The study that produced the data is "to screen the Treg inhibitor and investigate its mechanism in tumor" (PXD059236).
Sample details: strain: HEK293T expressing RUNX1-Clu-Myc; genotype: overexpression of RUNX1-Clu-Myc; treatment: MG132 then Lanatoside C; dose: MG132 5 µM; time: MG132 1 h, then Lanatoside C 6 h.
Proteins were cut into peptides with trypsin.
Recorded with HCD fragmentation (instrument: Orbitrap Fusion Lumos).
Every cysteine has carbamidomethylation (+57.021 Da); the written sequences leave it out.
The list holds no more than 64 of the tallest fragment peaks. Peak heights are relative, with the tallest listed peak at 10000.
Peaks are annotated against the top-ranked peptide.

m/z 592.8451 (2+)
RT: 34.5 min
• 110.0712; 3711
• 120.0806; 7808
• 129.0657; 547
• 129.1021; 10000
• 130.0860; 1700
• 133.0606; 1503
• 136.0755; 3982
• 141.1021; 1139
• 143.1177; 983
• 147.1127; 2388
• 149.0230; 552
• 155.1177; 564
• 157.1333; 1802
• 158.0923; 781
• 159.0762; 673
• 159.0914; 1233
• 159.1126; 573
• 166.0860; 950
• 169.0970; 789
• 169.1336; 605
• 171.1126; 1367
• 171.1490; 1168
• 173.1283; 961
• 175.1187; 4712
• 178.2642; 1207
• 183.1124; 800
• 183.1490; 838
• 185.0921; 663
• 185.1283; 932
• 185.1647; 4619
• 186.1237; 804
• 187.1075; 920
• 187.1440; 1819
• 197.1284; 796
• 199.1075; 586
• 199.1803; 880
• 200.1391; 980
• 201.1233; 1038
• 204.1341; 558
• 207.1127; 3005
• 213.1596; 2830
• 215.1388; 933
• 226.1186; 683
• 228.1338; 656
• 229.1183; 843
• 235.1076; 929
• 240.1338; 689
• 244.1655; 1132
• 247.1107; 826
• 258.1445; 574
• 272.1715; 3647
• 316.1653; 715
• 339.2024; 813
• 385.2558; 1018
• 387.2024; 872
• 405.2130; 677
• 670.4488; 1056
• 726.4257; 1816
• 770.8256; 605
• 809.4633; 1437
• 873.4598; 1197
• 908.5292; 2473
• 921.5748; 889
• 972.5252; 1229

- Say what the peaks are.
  [(175.1187, "y1"), (272.1715, "y2"), (385.2558, "y3"), (726.4257, "y6"), (873.4598, "y7"), (972.5252, "y8"), (213.1596, "b2"), (158.0923, "y1-NH3"), (809.4633, "y7-CH4SO"), (908.5292, "y8-CH4SO"), (185.1647, "a2")]

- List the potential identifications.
  IVVM[Oxidation]NNLLPR (prob. 0.99)

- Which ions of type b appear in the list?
  b2.

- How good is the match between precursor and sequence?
  The calculated m/z comes out at 592.8446, for an error of +0.8 ppm.

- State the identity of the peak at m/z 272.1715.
  What appears at m/z 272.1715 is y2, namely the last 2 residues (PR), charge 1+.

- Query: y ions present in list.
  y1, y2, y3, y6, y7 and y8.